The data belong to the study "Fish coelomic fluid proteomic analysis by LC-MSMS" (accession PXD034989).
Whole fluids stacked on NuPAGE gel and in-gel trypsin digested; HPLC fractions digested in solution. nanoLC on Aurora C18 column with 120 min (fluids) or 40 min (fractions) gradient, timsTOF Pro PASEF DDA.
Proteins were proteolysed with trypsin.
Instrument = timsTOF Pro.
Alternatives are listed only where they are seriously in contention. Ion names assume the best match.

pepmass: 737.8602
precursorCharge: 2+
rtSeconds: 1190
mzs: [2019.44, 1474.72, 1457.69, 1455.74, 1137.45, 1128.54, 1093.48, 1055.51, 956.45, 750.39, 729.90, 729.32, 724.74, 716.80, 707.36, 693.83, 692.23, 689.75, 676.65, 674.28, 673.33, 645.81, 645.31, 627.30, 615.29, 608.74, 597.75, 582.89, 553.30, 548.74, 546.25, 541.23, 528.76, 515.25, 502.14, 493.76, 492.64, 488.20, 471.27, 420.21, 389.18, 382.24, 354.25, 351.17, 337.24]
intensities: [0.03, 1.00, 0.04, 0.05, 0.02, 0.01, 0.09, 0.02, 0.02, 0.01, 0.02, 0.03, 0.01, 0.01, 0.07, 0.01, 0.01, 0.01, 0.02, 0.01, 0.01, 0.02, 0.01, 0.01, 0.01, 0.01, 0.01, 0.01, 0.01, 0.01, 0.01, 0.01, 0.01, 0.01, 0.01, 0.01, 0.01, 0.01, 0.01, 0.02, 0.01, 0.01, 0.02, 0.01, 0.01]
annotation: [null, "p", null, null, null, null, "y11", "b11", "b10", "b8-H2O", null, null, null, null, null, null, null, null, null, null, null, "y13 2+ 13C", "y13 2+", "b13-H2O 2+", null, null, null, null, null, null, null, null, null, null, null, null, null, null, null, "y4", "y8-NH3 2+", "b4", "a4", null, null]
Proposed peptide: KGPVPSDSGMVSEGK, 90%
Chemical formula: C61H103N17O23S; Matched intensity: 68%; Bond coverage: 4 of 14; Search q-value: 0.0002; Precursor neutral mass: 1473.706 Da; Residues the ladder does not order: K1-G2, P3-V4, P5-M10, S12-K15